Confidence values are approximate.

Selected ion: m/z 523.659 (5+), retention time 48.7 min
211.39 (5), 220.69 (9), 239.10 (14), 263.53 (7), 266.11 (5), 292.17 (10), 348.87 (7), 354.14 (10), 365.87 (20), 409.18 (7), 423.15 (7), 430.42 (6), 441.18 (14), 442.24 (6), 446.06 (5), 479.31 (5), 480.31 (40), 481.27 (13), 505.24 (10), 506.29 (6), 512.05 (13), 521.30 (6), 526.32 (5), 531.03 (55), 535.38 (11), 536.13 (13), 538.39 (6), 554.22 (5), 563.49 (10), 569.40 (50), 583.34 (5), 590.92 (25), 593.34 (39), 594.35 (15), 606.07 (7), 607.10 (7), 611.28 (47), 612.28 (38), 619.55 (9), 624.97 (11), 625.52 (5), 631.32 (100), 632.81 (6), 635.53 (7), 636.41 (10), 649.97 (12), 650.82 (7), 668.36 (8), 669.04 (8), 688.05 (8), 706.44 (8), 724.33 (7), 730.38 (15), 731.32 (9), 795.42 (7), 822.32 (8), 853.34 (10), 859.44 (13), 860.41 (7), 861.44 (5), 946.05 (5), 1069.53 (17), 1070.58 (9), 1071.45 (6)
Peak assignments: 631.32 is y17^3+, 531.03 is y14^3+, 569.40 is y15^3+, 611.28 is b6, 480.31 is y4, 593.34 is y5, 365.87 is y6^2+, 1069.53 is y9, 594.35 is y5 M+1, 730.38 is y6, 441.18 is b4, 239.10 is b2, 859.44 is y7, 481.27 is y4 M+1, 535.38 is y9^2+, 853.34 is y15^2+, 354.14 is b3, 1070.58 is y9 M+1, 731.32 is y6 M+1, 688.05 is y19^3+, 423.15 is b4-H2O, 860.41 is y7 M+1, 795.42 is y14^2+, 409.18 is y3, 724.33 is b7, 430.42 is y7^2+, 554.22 is b5, 946.05 is y17^2+
Call: THDSIGLGEDGPTHQPIEHIASFR
Assignment confidence: firm, 99%
Not ruled out: none in contention
Mods: none
Molecular formula: C113H172N34O38
Theoretical neutral mass: 2613.2572 Da
Explained intensity: 64%
Backbone bonds with an ion: 14 of 23
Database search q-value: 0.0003
Termini: one end was not made by the enzyme
Stretches of unproven order: T1-H2, G8-E9, G11-Q15, P16-I17, S22-R24

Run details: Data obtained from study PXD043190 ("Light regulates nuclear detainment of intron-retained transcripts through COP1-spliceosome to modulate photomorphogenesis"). Sample from Arabidopsis thaliana. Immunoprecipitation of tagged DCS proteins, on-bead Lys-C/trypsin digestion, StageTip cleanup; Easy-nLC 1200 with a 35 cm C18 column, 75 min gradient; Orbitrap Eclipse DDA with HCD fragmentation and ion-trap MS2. Sample details: genotype: DCS5 overexpression (YFP tag); treatment: immunoprecipitation bait DCS5 (YFP tag). Proteolysis: trypsin. Acquired with HCD fragmentation. MS2 resolution: low (0.5 m/z tolerance).